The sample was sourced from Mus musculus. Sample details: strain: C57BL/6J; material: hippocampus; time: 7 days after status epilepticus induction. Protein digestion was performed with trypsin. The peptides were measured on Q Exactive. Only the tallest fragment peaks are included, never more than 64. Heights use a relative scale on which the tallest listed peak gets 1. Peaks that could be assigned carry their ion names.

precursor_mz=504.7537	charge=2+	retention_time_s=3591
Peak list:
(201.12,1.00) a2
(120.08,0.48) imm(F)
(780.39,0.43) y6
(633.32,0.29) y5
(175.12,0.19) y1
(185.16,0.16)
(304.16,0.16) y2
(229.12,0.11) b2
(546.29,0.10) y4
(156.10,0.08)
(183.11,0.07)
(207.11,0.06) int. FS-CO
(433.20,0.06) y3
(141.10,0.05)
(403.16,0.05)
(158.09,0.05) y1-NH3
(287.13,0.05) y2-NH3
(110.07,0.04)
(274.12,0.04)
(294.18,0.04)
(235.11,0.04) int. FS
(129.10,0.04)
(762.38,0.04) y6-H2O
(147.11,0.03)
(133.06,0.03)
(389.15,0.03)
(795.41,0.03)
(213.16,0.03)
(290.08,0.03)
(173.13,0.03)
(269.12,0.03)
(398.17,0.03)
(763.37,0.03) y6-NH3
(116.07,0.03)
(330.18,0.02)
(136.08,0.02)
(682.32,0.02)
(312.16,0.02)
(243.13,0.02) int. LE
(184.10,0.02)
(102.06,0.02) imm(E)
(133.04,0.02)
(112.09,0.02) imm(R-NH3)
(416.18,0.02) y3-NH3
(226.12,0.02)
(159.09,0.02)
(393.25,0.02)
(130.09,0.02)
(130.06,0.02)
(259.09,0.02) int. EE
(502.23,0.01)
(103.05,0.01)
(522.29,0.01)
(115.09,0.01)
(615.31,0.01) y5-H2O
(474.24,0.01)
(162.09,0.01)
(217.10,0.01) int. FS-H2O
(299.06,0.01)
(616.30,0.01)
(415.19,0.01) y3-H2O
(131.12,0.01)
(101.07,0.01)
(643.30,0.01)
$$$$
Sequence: DIFSLEER
Estimated probability: 99%
PTMs: none
Molecular formula: C44H69N11O16
Theoretical neutral mass: 1007.4924 Da
Precursor error: +0.5 ppm
Intensity explained: 72%
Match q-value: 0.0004
Observed mass: 1007.493 Da
Residues whose order the peaks leave open: D1-I2